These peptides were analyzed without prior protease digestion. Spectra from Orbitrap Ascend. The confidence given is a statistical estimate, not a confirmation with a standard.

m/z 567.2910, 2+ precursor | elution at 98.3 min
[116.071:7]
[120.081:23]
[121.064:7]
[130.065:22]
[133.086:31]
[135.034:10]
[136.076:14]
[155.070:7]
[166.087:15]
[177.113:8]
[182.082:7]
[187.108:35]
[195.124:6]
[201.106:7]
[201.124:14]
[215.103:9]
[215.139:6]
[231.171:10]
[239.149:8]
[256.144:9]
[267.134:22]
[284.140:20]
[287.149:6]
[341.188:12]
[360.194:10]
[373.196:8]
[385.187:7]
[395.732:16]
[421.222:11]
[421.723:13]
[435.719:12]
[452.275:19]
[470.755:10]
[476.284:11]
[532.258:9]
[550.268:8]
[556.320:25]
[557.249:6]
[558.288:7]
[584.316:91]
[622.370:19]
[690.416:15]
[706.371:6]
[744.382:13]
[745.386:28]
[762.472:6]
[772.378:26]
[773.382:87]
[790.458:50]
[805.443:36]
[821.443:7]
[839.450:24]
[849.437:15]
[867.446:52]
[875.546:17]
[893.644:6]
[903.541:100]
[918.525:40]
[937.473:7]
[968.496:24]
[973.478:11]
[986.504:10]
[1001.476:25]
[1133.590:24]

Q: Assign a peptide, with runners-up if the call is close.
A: QREGIPWTF, secure

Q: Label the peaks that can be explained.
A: 584.316 -> b5; 867.446 -> b7; 556.320 -> a5; 968.496 -> b8; 839.450 -> a7; 120.081 -> imm(F); 267.134 -> y2; 166.087 -> y1; 849.437 -> b7-H2O; 341.188 -> b6++; 532.258 -> y4-H2O; 550.268 -> y4; 558.288 -> prec-H2O++; 385.187 -> PWT internal